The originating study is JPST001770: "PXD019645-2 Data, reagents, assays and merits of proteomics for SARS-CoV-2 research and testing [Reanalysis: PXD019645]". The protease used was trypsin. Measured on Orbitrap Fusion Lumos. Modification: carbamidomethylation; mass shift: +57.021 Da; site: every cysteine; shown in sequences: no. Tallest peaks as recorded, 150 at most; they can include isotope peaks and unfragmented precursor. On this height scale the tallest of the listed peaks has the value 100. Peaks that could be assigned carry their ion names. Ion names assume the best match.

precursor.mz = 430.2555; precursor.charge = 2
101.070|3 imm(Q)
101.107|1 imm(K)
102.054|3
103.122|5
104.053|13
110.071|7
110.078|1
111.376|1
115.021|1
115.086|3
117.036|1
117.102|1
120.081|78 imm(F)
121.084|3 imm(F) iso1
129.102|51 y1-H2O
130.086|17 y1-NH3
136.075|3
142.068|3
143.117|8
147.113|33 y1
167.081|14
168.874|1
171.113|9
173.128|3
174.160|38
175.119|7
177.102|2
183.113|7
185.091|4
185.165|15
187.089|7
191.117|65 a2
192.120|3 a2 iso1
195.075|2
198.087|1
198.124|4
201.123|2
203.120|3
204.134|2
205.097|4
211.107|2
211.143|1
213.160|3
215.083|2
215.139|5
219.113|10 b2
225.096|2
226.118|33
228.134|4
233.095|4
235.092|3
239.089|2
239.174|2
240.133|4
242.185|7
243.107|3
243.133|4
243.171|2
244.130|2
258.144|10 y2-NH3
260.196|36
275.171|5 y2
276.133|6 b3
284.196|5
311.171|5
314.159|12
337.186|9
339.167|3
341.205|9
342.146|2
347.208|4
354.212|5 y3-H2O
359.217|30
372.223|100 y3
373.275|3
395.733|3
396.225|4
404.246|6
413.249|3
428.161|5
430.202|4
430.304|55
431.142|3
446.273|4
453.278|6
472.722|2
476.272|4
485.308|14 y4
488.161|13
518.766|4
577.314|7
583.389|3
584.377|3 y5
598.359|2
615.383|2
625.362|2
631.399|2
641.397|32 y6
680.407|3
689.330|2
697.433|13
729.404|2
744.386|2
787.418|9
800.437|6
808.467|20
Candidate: AFGVIPQK
Conf.: very high, 99%
Also possible: -
PTMs: none; Precursor error: +0.1 ppm; Bond coverage: 6 of 7; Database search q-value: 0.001; Order taken from the database: A1-F2